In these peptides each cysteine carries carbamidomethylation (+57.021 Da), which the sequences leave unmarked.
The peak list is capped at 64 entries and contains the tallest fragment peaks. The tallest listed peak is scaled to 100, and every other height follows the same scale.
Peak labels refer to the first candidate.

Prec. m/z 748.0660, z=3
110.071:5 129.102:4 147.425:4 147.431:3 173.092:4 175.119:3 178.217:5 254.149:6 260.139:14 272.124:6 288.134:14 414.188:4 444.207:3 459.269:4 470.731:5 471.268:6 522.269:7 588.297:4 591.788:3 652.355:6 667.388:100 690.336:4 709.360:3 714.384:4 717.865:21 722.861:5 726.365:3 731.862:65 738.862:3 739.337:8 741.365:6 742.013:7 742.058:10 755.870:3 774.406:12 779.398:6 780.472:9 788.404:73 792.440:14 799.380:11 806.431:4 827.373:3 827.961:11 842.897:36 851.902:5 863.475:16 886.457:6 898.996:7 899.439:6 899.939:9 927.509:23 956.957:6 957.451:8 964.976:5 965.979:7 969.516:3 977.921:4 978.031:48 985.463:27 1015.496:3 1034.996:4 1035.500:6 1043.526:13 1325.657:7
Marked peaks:
175.12  y1 +R
471.27  y4 +PAQ
667.39  y6 +PV
780.47  y7 +I
459.27  y8^2+ +H
792.44  y15^2+
827.96  y16^2+ +A
863.48  y17^2+ +A
899.00  y18^2+ +A
927.51  y19^2+ +G
978.03  y20^2+ +T
652.36  y20^3+
714.38  y21^3+ +W
288.13  b2 +TW
1325.66  b14
731.86  b15^2+ +H
788.40  b16^2+ +I
886.46  b18^2+ +PV
969.52  y20-17^2+
722.86  b15-18^2+
779.40  b16-18^2+
260.14  a2
742.06  precursor-18^3+
110.07  immonium H
Interpretation: TWTGAAAGPRTPSAHIPVPAQR [0.99]
PTMs: none | Bond coverage: 12 of 21 | Observed mass: 2241.176 Da

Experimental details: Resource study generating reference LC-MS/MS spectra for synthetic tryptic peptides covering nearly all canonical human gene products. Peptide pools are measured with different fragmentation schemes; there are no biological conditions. The sample: run type: standard. Peptides were fragmented with HCD. Source: synthetic peptides.